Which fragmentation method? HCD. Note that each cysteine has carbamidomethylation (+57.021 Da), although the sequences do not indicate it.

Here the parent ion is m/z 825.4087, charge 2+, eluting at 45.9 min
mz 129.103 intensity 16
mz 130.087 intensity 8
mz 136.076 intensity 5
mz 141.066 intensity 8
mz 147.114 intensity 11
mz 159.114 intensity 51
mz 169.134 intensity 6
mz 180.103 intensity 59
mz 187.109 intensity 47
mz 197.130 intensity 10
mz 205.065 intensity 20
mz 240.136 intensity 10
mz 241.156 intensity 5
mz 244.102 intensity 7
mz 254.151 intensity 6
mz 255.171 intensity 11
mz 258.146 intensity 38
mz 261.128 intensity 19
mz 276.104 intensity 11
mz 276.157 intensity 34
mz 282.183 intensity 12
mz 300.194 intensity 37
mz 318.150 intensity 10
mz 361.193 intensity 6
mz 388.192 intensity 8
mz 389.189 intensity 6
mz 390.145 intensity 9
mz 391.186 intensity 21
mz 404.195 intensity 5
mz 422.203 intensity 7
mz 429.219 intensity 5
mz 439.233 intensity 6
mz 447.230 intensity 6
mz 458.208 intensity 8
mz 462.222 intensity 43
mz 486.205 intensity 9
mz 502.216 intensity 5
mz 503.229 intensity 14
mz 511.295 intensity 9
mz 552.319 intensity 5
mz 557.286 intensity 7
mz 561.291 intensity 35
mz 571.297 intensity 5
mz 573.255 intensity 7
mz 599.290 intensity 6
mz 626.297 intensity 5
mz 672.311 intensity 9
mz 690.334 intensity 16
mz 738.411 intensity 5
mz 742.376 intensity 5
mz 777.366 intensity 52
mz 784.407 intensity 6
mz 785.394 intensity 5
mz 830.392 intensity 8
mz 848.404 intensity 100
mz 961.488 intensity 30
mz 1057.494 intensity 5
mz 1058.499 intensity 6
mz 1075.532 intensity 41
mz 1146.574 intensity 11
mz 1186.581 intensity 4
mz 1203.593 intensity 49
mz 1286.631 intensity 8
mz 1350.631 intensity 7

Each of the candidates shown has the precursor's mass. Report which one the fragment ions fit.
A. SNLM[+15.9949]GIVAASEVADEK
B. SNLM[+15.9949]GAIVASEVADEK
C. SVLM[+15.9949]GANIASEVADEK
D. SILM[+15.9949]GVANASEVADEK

Candidate C, SVLM[+15.9949]GANIASEVADEK. Matched b and y ions by option: 8 for A, 8 for B, 16 for C and 8 for D.

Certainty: 99%
Explained peaks:
* 848.404 = y8
* 777.366 = y7
* 159.114 = a2
* 1203.593 = y12
* 187.109 = b2
* 462.222 = y4
* 1075.532 = y10
* 258.146 = y2-H2O
* 300.194 = b3
* 561.291 = y5
* 276.157 = y2
* 961.488 = y9
* 391.186 = y3
* 205.065 = internal M[+15.9949]G
* 261.128 = internal LM[+15.9949]
* 690.334 = y6
* 129.103 = y1-H2O
* 282.183 = b3-H2O
* 147.114 = y1
* 1146.574 = y11
* 276.104 = internal M[+15.9949]GA
* 318.150 = internal LM[+15.9949]G
* 390.145 = internal M[+15.9949]GAN
* 672.311 = b7-NH3
* 830.392 = y8-H2O
* 130.087 = y1-NH3
* 1286.631 = y13-CH4SO
* 1350.631 = y13
* 1058.499 = y10-NH3
* 389.189 = internal LM[+15.9949]GA
* 447.230 = b4
* 784.407 = b8-H2O
* 785.394 = b8-NH3
* 429.219 = b4-H2O